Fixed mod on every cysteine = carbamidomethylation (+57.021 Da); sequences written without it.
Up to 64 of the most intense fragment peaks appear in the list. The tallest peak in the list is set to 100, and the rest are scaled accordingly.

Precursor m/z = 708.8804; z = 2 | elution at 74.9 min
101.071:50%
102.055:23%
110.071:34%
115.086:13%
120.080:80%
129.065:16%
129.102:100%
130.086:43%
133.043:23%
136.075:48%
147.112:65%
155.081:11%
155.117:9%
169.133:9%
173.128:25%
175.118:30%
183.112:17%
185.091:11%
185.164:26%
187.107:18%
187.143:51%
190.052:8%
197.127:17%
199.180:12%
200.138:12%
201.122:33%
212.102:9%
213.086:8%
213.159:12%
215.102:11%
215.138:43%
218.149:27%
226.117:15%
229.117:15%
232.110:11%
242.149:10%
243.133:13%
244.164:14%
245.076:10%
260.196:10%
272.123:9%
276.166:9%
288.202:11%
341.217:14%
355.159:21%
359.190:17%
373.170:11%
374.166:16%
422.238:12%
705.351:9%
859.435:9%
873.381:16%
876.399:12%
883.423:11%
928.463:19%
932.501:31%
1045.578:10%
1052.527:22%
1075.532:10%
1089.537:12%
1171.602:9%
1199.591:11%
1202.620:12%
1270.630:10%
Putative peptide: DVLLRDGPEGFAK
Posterior probability: 0.99
Modifications: none | Explained intensity: 37% | Backbone bonds with an ion: 6 of 12 | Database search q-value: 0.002 | Order taken from the database: D1-V2, L3-D6, G7-E9
Interpreted peaks:
102.06: E immonium
120.08: F immonium
129.10: y1-H2O
130.09: y1-NH3
147.11: y1
187.11: a2
200.14: y2-H2O
201.12: y2-NH3
215.10: b2
218.15: y2
422.24: y4
705.35: y7
1052.53: b10
1171.60: a11
1199.59: b11
1270.63: b12
Likely also present: GDVTITNDGATILK (2+, m/z 709.38): y2 260.20, b3 272.12, b4 373.17, y9 932.50, y10 1045.58

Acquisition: The sample originates from Sparus aurata. The sample: material: skin mucus; treatment: hypoxia. The protein sample was treated with trypsin for digestion. Instrument used: Q Exactive.